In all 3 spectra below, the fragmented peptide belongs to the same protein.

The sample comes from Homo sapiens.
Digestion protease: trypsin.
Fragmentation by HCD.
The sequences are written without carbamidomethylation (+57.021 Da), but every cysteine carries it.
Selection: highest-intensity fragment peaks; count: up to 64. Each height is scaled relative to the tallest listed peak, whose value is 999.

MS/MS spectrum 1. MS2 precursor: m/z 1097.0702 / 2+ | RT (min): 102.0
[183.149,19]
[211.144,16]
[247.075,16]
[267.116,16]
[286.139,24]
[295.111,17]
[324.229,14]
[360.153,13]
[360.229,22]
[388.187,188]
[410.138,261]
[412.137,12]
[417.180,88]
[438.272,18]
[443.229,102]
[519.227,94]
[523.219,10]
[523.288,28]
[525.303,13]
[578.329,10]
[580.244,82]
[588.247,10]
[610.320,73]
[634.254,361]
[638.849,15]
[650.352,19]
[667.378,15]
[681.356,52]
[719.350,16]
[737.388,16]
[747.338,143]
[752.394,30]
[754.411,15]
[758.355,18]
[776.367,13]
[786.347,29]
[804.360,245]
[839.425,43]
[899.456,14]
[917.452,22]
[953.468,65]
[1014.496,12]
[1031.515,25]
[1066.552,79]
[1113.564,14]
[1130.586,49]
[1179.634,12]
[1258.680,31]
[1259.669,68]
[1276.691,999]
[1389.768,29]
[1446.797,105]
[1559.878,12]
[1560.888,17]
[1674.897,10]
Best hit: [Gln->pyro-Glu]-QIYMDLGIPILNSAASYNVK
Confidence in the match: confident, 99%
Fragment matches:
[183.149,19] internal IP-CO
[211.144,16] internal IP
[247.075,16] internal MD
[267.116,16] internal YM-CO
[286.139,24] internal DLG
[295.111,17] internal YM
[324.229,14] internal IPI
[360.153,13] unknown
[360.229,22] unknown
[388.187,188] b3
[410.138,261] internal YMD
[412.137,12] unknown
[417.180,88] internal MDLG
[438.272,18] internal PILN
[443.229,102] unknown
[519.227,94] b4
[523.219,10] internal IYMD
[523.288,28] y4
[525.303,13] internal PILNS
[578.329,10] unknown
[580.244,82] unknown
[588.247,10] unknown
[610.320,73] y5
[634.254,361] b5
[638.849,15] y12 2+
[650.352,19] unknown
[667.378,15] unknown
[681.356,52] y6
[719.350,16] unknown
[737.388,16] unknown
[747.338,143] b6
[752.394,30] y7
[754.411,15] unknown
[758.355,18] unknown
[776.367,13] a7
[786.347,29] b7-H2O
[804.360,245] b7
[839.425,43] y8
[899.456,14] unknown
[917.452,22] b8
[953.468,65] y9
[1014.496,12] b9
[1031.515,25] unknown
[1066.552,79] y10
[1113.564,14] unknown
[1130.586,49] unknown
[1179.634,12] y11
[1258.680,31] y12-H2O
[1259.669,68] y12-NH3
[1276.691,999] y12
[1389.768,29] y13
[1446.797,105] y14
[1559.878,12] y15
[1560.888,17] y15 M+1
[1674.897,10] y16

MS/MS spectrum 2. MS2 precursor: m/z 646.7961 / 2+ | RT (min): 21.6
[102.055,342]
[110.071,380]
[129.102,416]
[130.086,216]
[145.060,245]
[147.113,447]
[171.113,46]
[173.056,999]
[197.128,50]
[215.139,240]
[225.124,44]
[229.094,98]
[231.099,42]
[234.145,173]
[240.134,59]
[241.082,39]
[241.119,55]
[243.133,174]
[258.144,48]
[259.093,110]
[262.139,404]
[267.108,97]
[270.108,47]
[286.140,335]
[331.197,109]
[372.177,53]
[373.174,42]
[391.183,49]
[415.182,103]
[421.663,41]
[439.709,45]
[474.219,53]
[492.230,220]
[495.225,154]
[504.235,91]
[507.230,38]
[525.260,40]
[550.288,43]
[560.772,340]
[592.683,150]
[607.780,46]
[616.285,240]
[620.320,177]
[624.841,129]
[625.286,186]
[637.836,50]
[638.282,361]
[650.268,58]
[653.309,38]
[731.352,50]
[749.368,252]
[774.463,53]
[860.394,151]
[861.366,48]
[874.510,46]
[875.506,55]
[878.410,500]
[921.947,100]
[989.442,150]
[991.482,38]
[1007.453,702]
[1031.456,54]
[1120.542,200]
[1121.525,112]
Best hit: [Carbamyl]-EIEEEKTEDK
Confidence in the match: confident, 99%
Fragment matches:
[102.055,342] immonium E
[110.071,380] unknown
[129.102,416] y1-H2O
[130.086,216] y1-NH3
[145.060,245] a1
[147.113,447] y1
[171.113,46] unknown
[173.056,999] b1
[197.128,50] unknown
[215.139,240] internal IE-CO
[225.124,44] internal IE-H2O
[229.094,98] unknown
[231.099,42] internal TE
[234.145,173] unknown
[240.134,59] unknown
[241.082,39] internal EE-H2O
[241.119,55] unknown
[243.133,174] internal IE
[258.144,48] a2
[259.093,110] internal EE
[262.139,404] y2
[267.108,97] unknown
[270.108,47] unknown
[286.140,335] b2
[331.197,109] unknown
[372.177,53] internal IEE
[373.174,42] y3-H2O
[391.183,49] y3
[415.182,103] b3
[421.663,41] unknown
[439.709,45] y7 2+
[474.219,53] y4-H2O
[492.230,220] y4
[495.225,154] y8-H2O 2+
[504.235,91] y8 2+
[507.230,38] unknown
[525.260,40] unknown
[550.288,43] unknown
[560.772,340] y9 2+
[592.683,150] unknown
[607.780,46] unknown
[616.285,240] unknown
[620.320,177] y5
[624.841,129] unknown
[625.286,186] unknown
[637.836,50] unknown
[638.282,361] precursor-NH3 2+
[650.268,58] unknown
[653.309,38] unknown
[731.352,50] y6-H2O
[749.368,252] y6
[774.463,53] unknown
[860.394,151] y7-H2O
[861.366,48] unknown
[874.510,46] unknown
[875.506,55] unknown
[878.410,500] y7
[921.947,100] unknown
[989.442,150] y8-H2O
[991.482,38] unknown
[1007.453,702] y8
[1031.456,54] b8
[1120.542,200] y9
[1121.525,112] unknown

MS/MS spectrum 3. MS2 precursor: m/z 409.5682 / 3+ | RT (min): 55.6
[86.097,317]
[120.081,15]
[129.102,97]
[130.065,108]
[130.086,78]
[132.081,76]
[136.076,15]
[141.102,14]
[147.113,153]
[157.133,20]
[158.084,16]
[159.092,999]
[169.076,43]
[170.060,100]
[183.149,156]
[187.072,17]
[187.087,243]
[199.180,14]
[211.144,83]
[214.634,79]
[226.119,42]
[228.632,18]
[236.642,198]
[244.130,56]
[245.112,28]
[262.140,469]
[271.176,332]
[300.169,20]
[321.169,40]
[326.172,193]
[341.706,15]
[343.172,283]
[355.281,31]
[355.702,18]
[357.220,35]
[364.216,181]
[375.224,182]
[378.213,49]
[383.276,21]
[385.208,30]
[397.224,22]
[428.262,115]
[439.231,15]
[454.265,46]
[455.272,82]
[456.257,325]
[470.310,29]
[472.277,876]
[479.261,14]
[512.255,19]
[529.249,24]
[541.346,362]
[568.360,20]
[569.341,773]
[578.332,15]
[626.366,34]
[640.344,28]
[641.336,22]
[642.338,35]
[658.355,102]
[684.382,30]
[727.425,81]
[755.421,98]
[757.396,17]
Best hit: ADRIIWPLDK
Confidence in the match: confident, 99%
Fragment matches:
[86.097,317] immonium L/I
[120.081,15] unknown
[129.102,97] y1-H2O
[130.065,108] unknown
[130.086,78] y1-NH3
[132.081,76] unknown
[136.076,15] unknown
[141.102,14] unknown
[147.113,153] y1
[157.133,20] unknown
[158.084,16] unknown
[159.092,999] immonium W
[169.076,43] unknown
[170.060,100] unknown
[183.149,156] internal PL-CO
[187.072,17] b2
[187.087,243] unknown
[199.180,14] unknown
[211.144,83] internal PL
[214.634,79] unknown
[226.119,42] unknown
[228.632,18] b4 2+
[236.642,198] y4 2+
[244.130,56] y2-H2O
[245.112,28] y2-NH3
[262.140,469] y2
[271.176,332] unknown
[300.169,20] internal IW
[321.169,40] y5-NH3 2+
[326.172,193] internal PLD
[341.706,15] unknown
[343.172,283] b3
[355.281,31] unknown
[355.702,18] unknown
[357.220,35] unknown
[364.216,181] unknown
[375.224,182] y3
[378.213,49] b6 2+
[383.276,21] internal RII
[385.208,30] unknown
[397.224,22] internal IWP
[428.262,115] a4
[439.231,15] b4-NH3
[454.265,46] y4-H2O
[455.272,82] unknown
[456.257,325] b4
[470.310,29] unknown
[472.277,876] y4
[479.261,14] unknown
[512.255,19] internal WPLD
[529.249,24] unknown
[541.346,362] a5
[568.360,20] unknown
[569.341,773] b5
[578.332,15] y9 2+
[626.366,34] unknown
[640.344,28] y5-H2O
[641.336,22] y5-NH3
[642.338,35] unknown
[658.355,102] y5
[684.382,30] unknown
[727.425,81] a6
[755.421,98] b6
[757.396,17] unknown

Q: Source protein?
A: AT-rich interactive domain-containing protein 4A (ARID4A, P29374).

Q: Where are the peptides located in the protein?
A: QIYMDLGIPILNSAASYNVK (367-386), EIEEEKTEDK (483-492), ADRIIWPLDK (625-634).

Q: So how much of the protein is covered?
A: 3% of the protein: 40 of 1257 residues.